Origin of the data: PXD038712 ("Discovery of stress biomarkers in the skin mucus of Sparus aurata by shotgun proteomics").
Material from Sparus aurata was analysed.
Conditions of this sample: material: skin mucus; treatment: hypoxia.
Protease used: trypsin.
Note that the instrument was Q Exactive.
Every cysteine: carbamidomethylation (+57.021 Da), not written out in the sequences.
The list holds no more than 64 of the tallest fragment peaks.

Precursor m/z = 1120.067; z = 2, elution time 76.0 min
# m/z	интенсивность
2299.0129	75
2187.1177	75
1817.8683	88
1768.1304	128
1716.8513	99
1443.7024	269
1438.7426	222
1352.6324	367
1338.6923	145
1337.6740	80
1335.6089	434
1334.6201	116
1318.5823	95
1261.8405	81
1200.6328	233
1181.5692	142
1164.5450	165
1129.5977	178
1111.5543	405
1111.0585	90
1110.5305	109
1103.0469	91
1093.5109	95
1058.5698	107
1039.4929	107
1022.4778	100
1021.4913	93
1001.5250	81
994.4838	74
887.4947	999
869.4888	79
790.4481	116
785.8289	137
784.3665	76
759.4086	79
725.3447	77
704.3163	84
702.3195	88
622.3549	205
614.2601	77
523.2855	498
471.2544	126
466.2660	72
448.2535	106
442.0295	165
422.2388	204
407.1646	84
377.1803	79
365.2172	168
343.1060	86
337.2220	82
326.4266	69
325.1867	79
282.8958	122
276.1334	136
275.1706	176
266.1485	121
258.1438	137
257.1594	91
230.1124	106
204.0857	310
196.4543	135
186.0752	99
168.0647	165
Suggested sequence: QTIQCAVTHAAGNPPAVTFQK
ID confidence: almost certain
Modifications: only the fixed ones
Molecular formula: C97H155N29O30S
Theoretical neutral mass: 2238.1215 Da
Backbone bonds with an ion: 13 of 20
Protein match: Ig-like domain-containing protein (A0A671USN8)
Species: Sparus aurata
Precursor neutral mass: 2238.119 Da
Stretches of unproven order: Q1-T2, I3-Q4, C5-A6, T8-H9, G12-N13, P15-A16, Q20-K21
Fragment ions:
887.4947,y8
523.2855,y4
1335.6089,b13-NH3
1111.5543,p-NH3^2+
1352.6324,b13
1200.6328,y12
1438.7426,y14
622.3549,y5
422.2388,y3
1129.5977,y11
275.1706,y2
365.2172,internal PPAV
1164.5450,b11-NH3
1181.5692,b11
258.1438,y2-NH3
276.1334,internal FQ
471.2544,b4
266.1485,internal PPA
790.4481,y7
1334.6201,b13-H2O
1110.5305,b10
1058.5698,y10
1039.4929,b9
230.1124,b2
1022.4778,b9-NH3
1716.8513,b17
1093.5109,b10-NH3
1021.4913,b9-H2O
257.1594,y2-H2O
1111.0585,p-H2O^2+
702.3195,b6
325.1867,b3-H2O
869.4888,y8-H2O
377.1803,internal TFQ
725.3447,b14^2+
614.2601,b5-NH3
784.3665,b7-NH3
466.2660,internal PPAVT